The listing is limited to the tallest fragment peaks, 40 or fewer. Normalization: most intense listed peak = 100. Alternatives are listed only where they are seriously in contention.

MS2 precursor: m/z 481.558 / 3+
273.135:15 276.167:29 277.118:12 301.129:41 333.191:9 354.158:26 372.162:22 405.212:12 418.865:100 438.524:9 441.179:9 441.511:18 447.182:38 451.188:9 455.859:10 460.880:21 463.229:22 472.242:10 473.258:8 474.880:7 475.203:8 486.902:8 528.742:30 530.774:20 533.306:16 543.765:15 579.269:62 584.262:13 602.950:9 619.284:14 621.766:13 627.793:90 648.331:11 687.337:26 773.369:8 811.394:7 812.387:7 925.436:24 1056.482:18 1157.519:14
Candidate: TSPTMNYDKETR - 99%
Mods: none | Chemical formula: C59H95N17O23S | Share of listed intensity explained: 55% | From protein: Uncharacterized protein (MXAN_2098, Q1DAJ7) | Protein positions: 202-213 | Order not shown by the fragments: T1-S2, T11-R12
Fragment ions:
276.167,y2
405.212,y3
533.306,y4
648.331,y5
811.394,y6
925.436,y7
463.229,y7(2+)
1056.482,y8
528.742,y8(2+)
1157.519,y9
579.269,y9(2+)
627.793,y10(2+)
418.865,y10(3+)
584.262,b10(2+)
619.284,y10-17(2+)

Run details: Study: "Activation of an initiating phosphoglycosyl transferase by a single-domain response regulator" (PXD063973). The sample analysed here came from Myxococcus xanthus DK 1622. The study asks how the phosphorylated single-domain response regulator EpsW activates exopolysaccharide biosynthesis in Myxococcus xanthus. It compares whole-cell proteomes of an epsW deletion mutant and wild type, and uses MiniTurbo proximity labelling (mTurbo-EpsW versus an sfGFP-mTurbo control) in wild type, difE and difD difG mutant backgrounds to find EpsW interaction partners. The sample: strain: DK1622 background; material: cells. Peptides were produced with trypsin as the protease. Instrument = Orbitrap Exploris 480; fragmentation = HCD.